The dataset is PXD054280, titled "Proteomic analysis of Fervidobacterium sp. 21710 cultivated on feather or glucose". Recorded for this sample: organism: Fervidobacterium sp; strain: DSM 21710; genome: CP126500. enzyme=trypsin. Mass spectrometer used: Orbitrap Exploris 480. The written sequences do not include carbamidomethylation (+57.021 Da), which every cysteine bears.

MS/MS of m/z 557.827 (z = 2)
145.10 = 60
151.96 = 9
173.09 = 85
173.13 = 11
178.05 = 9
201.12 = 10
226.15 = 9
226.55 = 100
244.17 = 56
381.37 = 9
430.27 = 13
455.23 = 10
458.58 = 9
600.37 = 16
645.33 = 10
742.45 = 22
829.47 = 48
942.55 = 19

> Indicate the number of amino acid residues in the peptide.
Peptide length = 12 residues.

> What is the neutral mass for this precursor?
Subtract 1.00728 from the m/z and multiply the result by 2: 1113.639 Da.

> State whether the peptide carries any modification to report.
No modifications to list.

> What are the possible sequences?
1. TALSAAGISVPK: 0.99

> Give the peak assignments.
173.09 = b(2), 145.10 = a(2), 244.17 = y(2), 829.47 = y(9), 742.45 = y(8), 942.55 = y(10), 600.37 = y(6), 430.27 = y(4), 173.13 = int. LS-CO, 201.12 = int. LS

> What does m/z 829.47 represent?
Peak at m/z 829.47, assigned y(9): the last 9 residues (SAAGISVPK), charge 1+.